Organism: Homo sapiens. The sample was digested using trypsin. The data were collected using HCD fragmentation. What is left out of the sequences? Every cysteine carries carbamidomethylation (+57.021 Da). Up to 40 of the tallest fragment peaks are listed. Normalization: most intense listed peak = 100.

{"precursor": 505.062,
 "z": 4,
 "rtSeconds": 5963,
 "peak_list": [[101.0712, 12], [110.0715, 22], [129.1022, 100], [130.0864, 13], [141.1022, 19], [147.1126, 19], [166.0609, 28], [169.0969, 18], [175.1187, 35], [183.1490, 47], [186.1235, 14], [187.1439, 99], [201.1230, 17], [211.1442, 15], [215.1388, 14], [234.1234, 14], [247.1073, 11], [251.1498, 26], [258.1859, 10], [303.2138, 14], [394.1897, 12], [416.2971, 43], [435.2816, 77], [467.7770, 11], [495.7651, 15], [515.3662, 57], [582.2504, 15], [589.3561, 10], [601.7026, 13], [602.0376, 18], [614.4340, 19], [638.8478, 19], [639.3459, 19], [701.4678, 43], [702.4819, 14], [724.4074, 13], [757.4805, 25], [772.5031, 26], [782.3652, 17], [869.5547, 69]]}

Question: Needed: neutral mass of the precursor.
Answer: 2016.219 Da [(m/z − 1.00728) × 4].

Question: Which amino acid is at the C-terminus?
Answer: It is arginine (R).

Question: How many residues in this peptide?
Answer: It has 19 residues.

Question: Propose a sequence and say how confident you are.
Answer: {"TLKVHSSGKPIPASVVLKR": 0.99}

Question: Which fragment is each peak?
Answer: 175.1187 y1 +R, 303.2138 y2 +K, 416.2971 y3 +L, 515.3662 y4 +V, 258.1859 y4(2+), 614.4340 y5 +V, 701.4678 y6 +S, 772.5031 y7 +A, 869.5547 y8 +P, 435.2816 y8(2+), 601.7026 y17(3+), 215.1388 b2 +TL, 187.1439 a2, 141.1022 internal PA-CO, 169.0969 internal PA, 183.1490 internal PI-CO, 186.1235 internal GK, 211.1442 internal PI, 110.0715 H immonium, 602.0376 y17(3+) isotope

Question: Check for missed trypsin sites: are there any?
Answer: Cleavage did not occur after K3 and K18; the total is 2.

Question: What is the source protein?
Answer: A-kinase anchor protein 4 (AKAP4, Q5JQC9), residues 351 to 369.

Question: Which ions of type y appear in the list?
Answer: y1, y2, y3, y4, y5, y6, y7, y8 and y17.

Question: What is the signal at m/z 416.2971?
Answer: The peak at m/z 416.2971 is assigned to y3, which represents the last 3 residues (LKR), charge 1+.